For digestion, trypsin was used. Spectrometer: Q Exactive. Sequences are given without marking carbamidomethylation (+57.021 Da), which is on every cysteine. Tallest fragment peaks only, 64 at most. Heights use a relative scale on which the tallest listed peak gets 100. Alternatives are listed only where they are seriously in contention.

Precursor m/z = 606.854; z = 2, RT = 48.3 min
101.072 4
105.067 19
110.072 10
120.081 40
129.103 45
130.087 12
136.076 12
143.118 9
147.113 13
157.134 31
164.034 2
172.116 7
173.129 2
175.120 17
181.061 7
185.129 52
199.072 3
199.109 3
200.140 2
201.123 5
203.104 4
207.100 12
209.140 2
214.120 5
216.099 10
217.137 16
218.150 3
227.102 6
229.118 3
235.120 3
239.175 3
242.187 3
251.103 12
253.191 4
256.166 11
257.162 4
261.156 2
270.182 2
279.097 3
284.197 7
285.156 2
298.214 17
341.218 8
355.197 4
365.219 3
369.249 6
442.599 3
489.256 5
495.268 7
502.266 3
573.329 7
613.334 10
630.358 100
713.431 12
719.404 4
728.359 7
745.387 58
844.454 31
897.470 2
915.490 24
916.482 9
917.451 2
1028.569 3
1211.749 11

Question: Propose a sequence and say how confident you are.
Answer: LAIAVN[+0.9840]GPTSLR
Certainty: near certain

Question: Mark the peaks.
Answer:
- 630.358: y6
- 745.387: y7
- 185.129: b2
- 157.134: a2
- 844.454: y8
- 915.490: y9
- 175.120: y1
- 298.214: b3
- 256.166: int AIA
- 613.334: y6-17
- 573.329: y5
- 728.359: y7-17
- 284.197: int IAV
- 369.249: b4
- 201.123: int SL
- 719.404: b8-18
- 1028.569: y10
- 199.109: int PT
- 897.470: y9-18
- 173.129: int SL-28

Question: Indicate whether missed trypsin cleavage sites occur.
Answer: None present.

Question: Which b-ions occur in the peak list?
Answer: b2, b3 and b4.

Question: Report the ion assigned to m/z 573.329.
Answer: m/z 573.329 is y5: the last 5 residues (PTSLR), charge 1+.